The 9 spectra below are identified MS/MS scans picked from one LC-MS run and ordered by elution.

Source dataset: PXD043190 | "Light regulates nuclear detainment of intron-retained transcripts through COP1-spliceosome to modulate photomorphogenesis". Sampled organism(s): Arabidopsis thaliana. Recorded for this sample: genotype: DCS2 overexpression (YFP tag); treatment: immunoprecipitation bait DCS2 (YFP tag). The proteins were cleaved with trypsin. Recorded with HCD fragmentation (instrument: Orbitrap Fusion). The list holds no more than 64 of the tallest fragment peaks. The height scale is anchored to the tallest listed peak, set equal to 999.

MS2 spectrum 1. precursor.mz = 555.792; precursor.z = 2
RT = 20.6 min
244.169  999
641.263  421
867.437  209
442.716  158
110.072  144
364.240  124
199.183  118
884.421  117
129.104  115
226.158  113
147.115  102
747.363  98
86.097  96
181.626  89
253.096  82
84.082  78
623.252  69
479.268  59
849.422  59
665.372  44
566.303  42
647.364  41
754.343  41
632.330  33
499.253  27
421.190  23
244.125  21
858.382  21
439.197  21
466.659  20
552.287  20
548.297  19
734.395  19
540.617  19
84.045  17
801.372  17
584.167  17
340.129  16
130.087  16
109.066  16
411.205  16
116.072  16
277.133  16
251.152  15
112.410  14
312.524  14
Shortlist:
#1 LIHDSVSDPK (99%)
Annotated peaks:
244.169  999 y2
641.263  421 none
867.437  209 b8
442.716  158 y8^2+
110.072  144 immonium H
364.240  124 b3
199.183  118 a2
884.421  117 y8
129.104  115 y1-H2O
226.158  113 y2-H2O
147.115  102 y1
747.363  98 y7
86.097  96 immonium L/I
181.626  89 none
253.096  82 HD internal
84.082  78 immonium K-NH3
623.252  69 none
479.268  59 b4
849.422  59 b8-H2O
665.372  44 b6
566.303  42 b5
647.364  41 b6-H2O
754.343  41 none
632.330  33 y6
499.253  27 y9^2+
421.190  23 none
244.125  21 none
858.382  21 none
439.197  21 HDSV internal
466.659  20 none
552.287  20 none
548.297  19 b5-H2O
734.395  19 b7-H2O
540.617  19 none
84.045  17 none
801.372  17 none
584.167  17 none
340.129  16 HDS internal
130.087  16 y1-NH3
109.066  16 none
411.205  16 none
116.072  16 none
277.133  16 none
251.152  15 IH internal
112.410  14 none
312.524  14 none

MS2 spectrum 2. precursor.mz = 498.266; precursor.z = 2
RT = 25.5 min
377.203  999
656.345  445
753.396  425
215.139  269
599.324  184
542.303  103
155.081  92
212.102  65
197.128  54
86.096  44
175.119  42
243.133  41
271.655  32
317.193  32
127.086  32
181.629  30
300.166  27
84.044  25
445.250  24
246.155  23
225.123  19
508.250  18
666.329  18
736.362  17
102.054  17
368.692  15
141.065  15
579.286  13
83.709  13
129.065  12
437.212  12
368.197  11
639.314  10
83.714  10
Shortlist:
#1 ELPGGPQAAR (99%)
Annotated peaks:
377.203  999 y8^2+
656.345  445 y7
753.396  425 y8
215.139  269 a2
599.324  184 y6
542.303  103 y5
155.081  92 PG internal
212.102  65 PGG internal
197.128  54 none
86.096  44 immonium L/I
175.119  42 y1
243.133  41 b2
271.655  32 y5^2+
317.193  32 y3
127.086  32 PG-CO internal
181.629  30 none
300.166  27 y6^2+
84.044  25 immonium E-H2O
445.250  24 y4
246.155  23 y2
225.123  19 b2-H2O
508.250  18 PGGPQA internal
666.329  18 none
736.362  17 none
102.054  17 a1
368.692  15 y8-NH3^2+
141.065  15 none
579.286  13 none
83.709  13 none
129.065  12 none
437.212  12 PGGPQ internal
368.197  11 none
639.314  10 y7-NH3
83.714  10 none

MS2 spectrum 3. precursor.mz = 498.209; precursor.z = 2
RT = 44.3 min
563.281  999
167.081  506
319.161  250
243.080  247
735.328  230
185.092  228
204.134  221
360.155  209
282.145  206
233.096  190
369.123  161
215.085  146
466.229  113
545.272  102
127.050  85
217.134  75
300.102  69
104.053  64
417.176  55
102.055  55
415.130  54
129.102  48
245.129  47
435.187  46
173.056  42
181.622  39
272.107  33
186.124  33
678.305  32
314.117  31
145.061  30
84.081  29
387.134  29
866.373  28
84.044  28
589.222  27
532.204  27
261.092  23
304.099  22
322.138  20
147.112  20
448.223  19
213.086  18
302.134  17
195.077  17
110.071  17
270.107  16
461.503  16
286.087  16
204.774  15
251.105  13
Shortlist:
#1 EMGDPFDGK (99%)
Annotated peaks:
563.281  999 y5
167.081  506 none
319.161  250 y3
243.080  247 b2-H2O
735.328  230 y7
185.092  228 DP-CO internal
204.134  221 y2
360.155  209 DPF internal
282.145  206 y5^2+
233.096  190 a2
369.123  161 none
215.085  146 none
466.229  113 y4
545.272  102 y5-H2O
127.050  85 none
217.134  75 PF-CO internal
300.102  69 b3-H2O
104.053  64 immonium M
417.176  55 GDPF internal
102.055  55 a1
415.130  54 b4-H2O
129.102  48 y1-H2O
245.129  47 PF internal
435.187  46 none
173.056  42 GD internal
181.622  39 none
272.107  33 none
186.124  33 y2-H2O
678.305  32 y6
314.117  31 none
145.061  30 GD-CO internal
84.081  29 immonium K-NH3
387.134  29 none
866.373  28 y8
84.044  28 immonium E-H2O
589.222  27 none
532.204  27 none
261.092  23 b2
304.099  22 none
322.138  20 none
147.112  20 y1
448.223  19 y4-H2O
213.086  18 DP internal
302.134  17 y3-NH3
195.077  17 none
110.071  17 none
270.107  16 GDP internal
461.503  16 none
286.087  16 none
204.774  15 none
251.105  13 none

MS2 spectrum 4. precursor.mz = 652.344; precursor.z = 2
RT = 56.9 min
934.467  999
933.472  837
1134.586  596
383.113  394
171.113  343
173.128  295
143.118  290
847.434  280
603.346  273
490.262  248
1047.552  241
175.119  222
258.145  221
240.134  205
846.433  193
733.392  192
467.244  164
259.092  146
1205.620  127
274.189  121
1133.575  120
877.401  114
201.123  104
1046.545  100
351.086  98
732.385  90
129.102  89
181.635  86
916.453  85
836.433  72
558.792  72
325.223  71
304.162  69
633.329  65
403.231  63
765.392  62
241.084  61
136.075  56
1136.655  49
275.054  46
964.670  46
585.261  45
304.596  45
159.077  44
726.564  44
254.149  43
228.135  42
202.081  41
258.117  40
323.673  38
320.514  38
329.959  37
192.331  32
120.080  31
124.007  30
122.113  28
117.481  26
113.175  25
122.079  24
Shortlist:
#1 VASLSNELSVER (99%)
Annotated peaks:
934.467  999 none
933.472  837 y8
1134.586  596 none
383.113  394 none
171.113  343 b2
173.128  295 SL-CO internal
143.118  290 a2
847.434  280 none
603.346  273 y5
490.262  248 y4
1047.552  241 none
175.119  222 y1
258.145  221 b3
240.134  205 b3-H2O
846.433  193 y7
733.392  192 none
467.244  164 y8^2+
259.092  146 none
1205.620  127 none
274.189  121 none
1133.575  120 y10
877.401  114 none
201.123  104 SL internal
1046.545  100 y9
351.086  98 none
732.385  90 y6
129.102  89 none
181.635  86 none
916.453  85 y8-NH3
836.433  72 none
558.792  72 none
325.223  71 none
304.162  69 y2
633.329  65 none
403.231  63 y3
765.392  62 none
241.084  61 none
136.075  56 none
1136.655  49 none
275.054  46 none
964.670  46 none
585.261  45 none
304.596  45 none
159.077  44 AS internal
726.564  44 none
254.149  43 none
228.135  42 none
202.081  41 SN internal
258.117  40 none
323.673  38 none
320.514  38 none
329.959  37 none
192.331  32 none
120.080  31 none
124.007  30 none
122.113  28 none
117.481  26 none
113.175  25 none
122.079  24 none

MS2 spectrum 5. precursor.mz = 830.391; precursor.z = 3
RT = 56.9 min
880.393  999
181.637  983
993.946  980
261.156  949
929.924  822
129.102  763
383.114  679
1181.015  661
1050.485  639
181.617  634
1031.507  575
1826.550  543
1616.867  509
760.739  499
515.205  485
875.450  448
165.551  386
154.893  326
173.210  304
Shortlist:
#1 KGELTDGDAERDDDLEVQIENK (90%)
Annotated peaks:
880.393  999 b16^2+
181.637  983 none
993.946  980 b18^2+
261.156  949 y2
929.924  822 b17^2+
129.102  763 y1-H2O
383.114  679 none
1181.015  661 y21^2+
1050.485  639 b19^2+
181.617  634 none
1031.507  575 none
1826.550  543 none
1616.867  509 none
760.739  499 none
515.205  485 none
875.450  448 none
165.551  386 none
154.893  326 none
173.210  304 none

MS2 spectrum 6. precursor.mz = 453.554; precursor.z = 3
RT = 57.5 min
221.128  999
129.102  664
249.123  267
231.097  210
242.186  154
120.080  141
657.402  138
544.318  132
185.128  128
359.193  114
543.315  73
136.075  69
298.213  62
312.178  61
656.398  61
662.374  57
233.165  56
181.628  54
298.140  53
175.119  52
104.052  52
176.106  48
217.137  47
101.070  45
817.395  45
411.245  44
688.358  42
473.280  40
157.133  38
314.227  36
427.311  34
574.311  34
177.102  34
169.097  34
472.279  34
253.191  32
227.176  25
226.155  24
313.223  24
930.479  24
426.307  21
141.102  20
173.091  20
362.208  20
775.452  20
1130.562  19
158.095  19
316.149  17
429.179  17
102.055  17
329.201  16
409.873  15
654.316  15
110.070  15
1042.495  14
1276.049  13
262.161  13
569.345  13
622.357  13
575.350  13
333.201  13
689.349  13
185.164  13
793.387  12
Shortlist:
#1 MPAEIENYVHR (90%)
Annotated peaks:
221.128  999 none
129.102  664 none
249.123  267 none
231.097  210 none
242.186  154 none
120.080  141 none
657.402  138 none
544.318  132 none
185.128  128 none
359.193  114 none
543.315  73 none
136.075  69 immonium Y
298.213  62 none
312.178  61 y2
656.398  61 none
662.374  57 none
233.165  56 none
181.628  54 none
298.140  53 none
175.119  52 y1
104.052  52 immonium M
176.106  48 none
217.137  47 none
101.070  45 none
817.395  45 y6
411.245  44 y3
688.358  42 y5
473.280  40 none
157.133  38 none
314.227  36 none
427.311  34 none
574.311  34 y4
177.102  34 none
169.097  34 none
472.279  34 none
253.191  32 none
227.176  25 none
226.155  24 none
313.223  24 none
930.479  24 y7
426.307  21 none
141.102  20 none
173.091  20 none
362.208  20 none
775.452  20 none
1130.562  19 y9
158.095  19 y1-NH3
316.149  17 none
429.179  17 b4
102.055  17 immonium E
329.201  16 none
409.873  15 y10^3+
654.316  15 none
110.070  15 immonium H
1042.495  14 y8-NH3
1276.049  13 none
262.161  13 none
569.345  13 none
622.357  13 none
575.350  13 none
333.201  13 none
689.349  13 none
185.164  13 none
793.387  12 none

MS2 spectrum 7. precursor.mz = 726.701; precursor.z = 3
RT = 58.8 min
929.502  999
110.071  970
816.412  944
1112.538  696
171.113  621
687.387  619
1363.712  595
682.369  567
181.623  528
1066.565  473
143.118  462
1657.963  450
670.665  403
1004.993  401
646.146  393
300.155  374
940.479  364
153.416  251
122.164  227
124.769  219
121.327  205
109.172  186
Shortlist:
#1 VAEASGHYPSLHLESPTQVR (90%)
Annotated peaks:
929.502  999 y8
110.071  970 immonium H
816.412  944 y7
1112.538  696 b11
171.113  621 b2
687.387  619 y6
1363.712  595 none
682.369  567 y12^2+
181.623  528 none
1066.565  473 y9
143.118  462 a2
1657.963  450 none
670.665  403 none
1004.993  401 none
646.146  393 none
300.155  374 b3
940.479  364 none
153.416  251 none
122.164  227 none
124.769  219 none
121.327  205 none
109.172  186 none

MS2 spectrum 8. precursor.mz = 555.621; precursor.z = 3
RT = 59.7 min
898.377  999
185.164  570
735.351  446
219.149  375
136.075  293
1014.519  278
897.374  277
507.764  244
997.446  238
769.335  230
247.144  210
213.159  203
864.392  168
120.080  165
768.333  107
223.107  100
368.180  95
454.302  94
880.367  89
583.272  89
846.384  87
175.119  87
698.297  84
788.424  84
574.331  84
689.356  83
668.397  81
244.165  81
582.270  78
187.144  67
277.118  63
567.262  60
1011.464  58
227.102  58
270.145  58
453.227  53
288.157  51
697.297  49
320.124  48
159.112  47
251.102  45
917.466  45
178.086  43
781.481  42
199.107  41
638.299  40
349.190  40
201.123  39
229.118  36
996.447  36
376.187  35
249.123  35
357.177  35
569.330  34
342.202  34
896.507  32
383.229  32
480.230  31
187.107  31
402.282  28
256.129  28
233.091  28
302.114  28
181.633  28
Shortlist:
#1 YSSVTLPEVDGDVKR (99%)
Annotated peaks:
898.377  999 none
185.164  570 none
735.351  446 none
219.149  375 none
136.075  293 immonium Y
1014.519  278 y9
897.374  277 none
507.764  244 y9^2+
997.446  238 none
769.335  230 none
247.144  210 none
213.159  203 none
864.392  168 none
120.080  165 none
768.333  107 none
223.107  100 a2
368.180  95 none
454.302  94 none
880.367  89 none
583.272  89 none
846.384  87 none
175.119  87 y1
698.297  84 none
788.424  84 y7
574.331  84 y5
689.356  83 y6
668.397  81 none
244.165  81 none
582.270  78 none
187.144  67 none
277.118  63 none
567.262  60 none
1011.464  58 none
227.102  58 none
270.145  58 none
453.227  53 none
288.157  51 none
697.297  49 none
320.124  48 b3-H2O
159.112  47 none
251.102  45 b2
917.466  45 y8
178.086  43 none
781.481  42 none
199.107  41 none
638.299  40 none
349.190  40 none
201.123  39 none
229.118  36 none
996.447  36 none
376.187  35 none
249.123  35 none
357.177  35 none
569.330  34 none
342.202  34 none
896.507  32 none
383.229  32 none
480.230  31 none
187.107  31 none
402.282  28 y3
256.129  28 none
233.091  28 b2-H2O
302.114  28 none
181.633  28 none
Probable second peptide in the scan: IVEADEFMR, charge 2, m/z 555.27; its peaks: 213.16: b2, 342.20: b3, 453.23: y3, 582.27: y4, 697.30: y5, 768.33: y6, 897.37: y7, 996.45: y8

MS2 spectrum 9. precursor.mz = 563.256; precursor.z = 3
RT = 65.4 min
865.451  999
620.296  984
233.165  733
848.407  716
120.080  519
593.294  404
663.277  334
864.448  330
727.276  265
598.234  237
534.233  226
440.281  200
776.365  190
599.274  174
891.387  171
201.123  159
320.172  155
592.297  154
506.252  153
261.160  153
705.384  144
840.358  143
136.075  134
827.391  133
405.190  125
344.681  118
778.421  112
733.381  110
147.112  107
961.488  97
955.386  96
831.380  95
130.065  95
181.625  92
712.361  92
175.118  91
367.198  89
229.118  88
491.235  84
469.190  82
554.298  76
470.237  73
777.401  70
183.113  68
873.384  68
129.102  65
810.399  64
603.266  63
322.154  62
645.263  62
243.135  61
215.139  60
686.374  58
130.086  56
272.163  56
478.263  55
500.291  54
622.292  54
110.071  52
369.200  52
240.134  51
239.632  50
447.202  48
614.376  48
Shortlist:
#1 RYWNIDLEEM[Oxidation]M[Oxidation]R (99%)
Annotated peaks:
865.451  999 none
620.296  984 b4
233.165  733 none
848.407  716 b6
120.080  519 none
593.294  404 none
663.277  334 y5-CH4SO
864.448  330 none
727.276  265 y5
598.234  237 y4
534.233  226 y4-CH4SO
440.281  200 none
776.365  190 y6-CH4SO
599.274  174 none
891.387  171 y7-CH4SO
201.123  159 none
320.172  155 b2
592.297  154 a4
506.252  153 b3
261.160  153 none
705.384  144 a5
840.358  143 y6
136.075  134 immonium Y
827.391  133 none
405.190  125 y3-CH4SO
344.681  118 none
778.421  112 none
733.381  110 b5
147.112  107 none
961.488  97 b7
955.386  96 y7
831.380  95 b6-NH3
130.065  95 none
181.625  92 none
712.361  92 none
175.118  91 y1
367.198  89 none
229.118  88 none
491.235  84 none
469.190  82 y3
554.298  76 none
470.237  73 none
777.401  70 none
183.113  68 none
873.384  68 none
129.102  65 none
810.399  64 none
603.266  63 b4-NH3
322.154  62 y2
645.263  62 none
243.135  61 none
215.139  60 none
686.374  58 none
130.086  56 none
272.163  56 none
478.263  55 none
500.291  54 none
622.292  54 none
110.071  52 none
369.200  52 none
240.134  51 none
239.632  50 none
447.202  48 none
614.376  48 none